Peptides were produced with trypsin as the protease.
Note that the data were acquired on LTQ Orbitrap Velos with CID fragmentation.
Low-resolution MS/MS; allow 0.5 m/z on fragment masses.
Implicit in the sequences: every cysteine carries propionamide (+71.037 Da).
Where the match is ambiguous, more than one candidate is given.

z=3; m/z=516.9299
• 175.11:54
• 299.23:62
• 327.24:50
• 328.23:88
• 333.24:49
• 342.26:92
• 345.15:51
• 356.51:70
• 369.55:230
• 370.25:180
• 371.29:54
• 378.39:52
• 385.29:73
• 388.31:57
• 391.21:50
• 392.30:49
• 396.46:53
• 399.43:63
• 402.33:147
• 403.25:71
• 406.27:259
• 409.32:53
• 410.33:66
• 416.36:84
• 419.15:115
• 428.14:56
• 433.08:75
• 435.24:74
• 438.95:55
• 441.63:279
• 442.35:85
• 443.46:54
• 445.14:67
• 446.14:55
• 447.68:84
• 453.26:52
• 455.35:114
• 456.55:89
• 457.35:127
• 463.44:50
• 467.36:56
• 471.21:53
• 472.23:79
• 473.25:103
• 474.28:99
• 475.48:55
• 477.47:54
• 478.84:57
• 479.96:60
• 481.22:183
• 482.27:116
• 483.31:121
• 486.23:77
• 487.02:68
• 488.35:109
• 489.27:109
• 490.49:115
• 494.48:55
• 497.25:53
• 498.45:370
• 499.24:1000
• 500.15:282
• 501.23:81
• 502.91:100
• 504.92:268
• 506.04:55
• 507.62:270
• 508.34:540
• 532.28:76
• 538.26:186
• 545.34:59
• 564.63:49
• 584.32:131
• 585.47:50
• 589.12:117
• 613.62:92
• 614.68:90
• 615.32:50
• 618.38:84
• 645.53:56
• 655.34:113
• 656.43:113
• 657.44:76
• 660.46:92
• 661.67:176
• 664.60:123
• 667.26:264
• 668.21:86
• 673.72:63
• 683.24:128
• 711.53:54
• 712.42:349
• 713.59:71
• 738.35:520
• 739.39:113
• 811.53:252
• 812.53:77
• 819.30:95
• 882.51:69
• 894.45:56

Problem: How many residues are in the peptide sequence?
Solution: A total of 14 residues.

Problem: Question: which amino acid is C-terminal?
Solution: The residue is lysine (K).

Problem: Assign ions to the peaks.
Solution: y3 at 391.21 | y4 at 538.26 | y5 at 667.26 | y6 at 738.35 | y7 2+ at 419.15 | y8 at 894.45 | y8 2+ at 447.68 | y9 2+ at 483.31 | b3 at 342.26 | b4 at 471.21 | b5 at 584.32 | b6 at 655.34 | b7 at 712.42 | b8 at 811.53 | b8 2+ at 406.27 | b9 at 882.51 | b4-H2O at 453.26 | b5 isotope at 585.47 | y5 isotope at 668.21 | b7 isotope at 713.59 | y6 isotope at 739.39 | b8 isotope at 812.53

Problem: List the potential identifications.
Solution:
1. IIDEIAGVAEFDEK (very strong, 99%)

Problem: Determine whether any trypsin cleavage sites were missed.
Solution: The peptide contains none.

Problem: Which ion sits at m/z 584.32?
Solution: You are looking at b5 at m/z 584.32, which corresponds to the first 5 residues (IIDEI), charge 1+.

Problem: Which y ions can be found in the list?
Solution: y3, y4, y5, y6, y7, y8 and y9.

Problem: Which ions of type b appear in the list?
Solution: b3, b4, b5, b6, b7, b8 and b9.